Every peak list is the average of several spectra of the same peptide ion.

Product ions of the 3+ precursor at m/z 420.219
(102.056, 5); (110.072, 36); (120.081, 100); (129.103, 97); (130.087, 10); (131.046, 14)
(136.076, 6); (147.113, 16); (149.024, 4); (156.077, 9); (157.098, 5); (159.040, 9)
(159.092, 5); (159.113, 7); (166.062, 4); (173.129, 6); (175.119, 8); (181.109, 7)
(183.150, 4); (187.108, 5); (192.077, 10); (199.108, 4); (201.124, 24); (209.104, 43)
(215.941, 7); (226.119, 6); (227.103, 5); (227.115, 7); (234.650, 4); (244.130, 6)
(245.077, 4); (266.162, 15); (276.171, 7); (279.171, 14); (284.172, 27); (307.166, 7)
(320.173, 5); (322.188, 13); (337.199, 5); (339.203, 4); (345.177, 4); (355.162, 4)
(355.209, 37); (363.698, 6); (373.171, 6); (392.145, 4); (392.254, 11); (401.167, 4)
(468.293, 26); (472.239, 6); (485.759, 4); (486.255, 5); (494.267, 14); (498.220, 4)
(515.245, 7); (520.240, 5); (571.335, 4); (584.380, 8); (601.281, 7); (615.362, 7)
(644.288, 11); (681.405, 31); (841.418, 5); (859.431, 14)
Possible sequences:
- [+43.0058]-DIKDEFLAHK, probability 0.99
Mods: carbamylation on the N-terminus
Explained intensity: 71%
Annotation:
120.081 → imm(F)
129.103 → y1-H2O
209.104 → int AH
355.209 → y3
110.072 → imm(H)
284.172 → y2
468.293 → y4
147.113 → y1
266.162 → y2-H2O
131.046 → a1
494.267 → y8²⁺
859.431 → y7
322.188 → int LAH
644.288 → b5
130.087 → y1-NH3
159.040 → b1
181.109 → int AH-CO
515.245 → b4
615.362 → y5
244.130 → a2
363.698 → y6-H2O²⁺
373.171 → int KDE
520.240 → int KDEF
337.199 → y3-H2O
102.056 → imm(E)
486.255 → int IKDE
841.418 → y7-H2O
485.759 → y8-NH3²⁺
245.077 → int DE
355.162 → int KDE-H2O
392.145 → int DEF
234.650 → y4²⁺
498.220 → b4-NH3

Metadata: The sample is from Escherichia coli. The technique used to fragment the peptides was HCD.